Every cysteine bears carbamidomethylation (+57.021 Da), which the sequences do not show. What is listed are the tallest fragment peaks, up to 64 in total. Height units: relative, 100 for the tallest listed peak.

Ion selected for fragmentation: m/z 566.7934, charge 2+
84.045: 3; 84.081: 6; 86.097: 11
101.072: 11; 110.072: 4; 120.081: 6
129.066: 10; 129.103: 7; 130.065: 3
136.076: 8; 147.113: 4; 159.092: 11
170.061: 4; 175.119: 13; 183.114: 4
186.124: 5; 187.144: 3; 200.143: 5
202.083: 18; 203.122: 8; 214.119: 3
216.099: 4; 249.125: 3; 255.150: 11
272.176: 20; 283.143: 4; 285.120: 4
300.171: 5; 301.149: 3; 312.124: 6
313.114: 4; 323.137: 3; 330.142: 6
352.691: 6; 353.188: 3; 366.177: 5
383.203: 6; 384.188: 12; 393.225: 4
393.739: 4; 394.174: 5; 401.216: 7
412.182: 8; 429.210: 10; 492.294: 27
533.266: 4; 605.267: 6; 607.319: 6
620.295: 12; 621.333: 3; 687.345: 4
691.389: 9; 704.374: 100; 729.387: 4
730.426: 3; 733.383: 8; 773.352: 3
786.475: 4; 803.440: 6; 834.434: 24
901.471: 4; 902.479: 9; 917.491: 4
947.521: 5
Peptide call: GASNVPDVAFR
Reliability: 0.99
Alternatives: none
Modified residues: none
Theoretical neutral mass: 1131.5673 Da
Precursor mass error: +4.4 ppm
Matched intensity: 50%
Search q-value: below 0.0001
Observed mass: 1131.572 Da
Residues whose order the peaks leave open: G1-A2, A9-F10
Peaks accounted for:
y1	175.119
y3	393.225
y4	492.294
y5	607.319
y6	704.374
y6++	352.691
y7	803.440
y8	917.491
b2	129.066
b3	216.099
b4	330.142
b5	429.210
y6-NH3	687.345
b4-NH3	313.114
b5-NH3	412.182
a2	101.072
a5	401.216
NV-CO internal	186.124
SN internal	202.083
NV internal	214.119
SNV-H2O internal	283.143
SNV internal	301.149
Imm-F	120.081

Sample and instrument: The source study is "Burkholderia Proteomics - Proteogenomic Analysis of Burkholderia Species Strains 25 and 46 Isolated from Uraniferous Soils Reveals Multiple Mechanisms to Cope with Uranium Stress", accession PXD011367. The sample comes from Burkholderia sp. H5.7(2011). The sample: strain: SRS-46; genome: SAMN08567954; material: cells; treatment: uranyl nitrate; dose: 1000 µM uranium; time: 1 day; medium: 4 M medium with 0.04% yeast extract. Digestion was done with trypsin. The measurements were made on Q Exactive.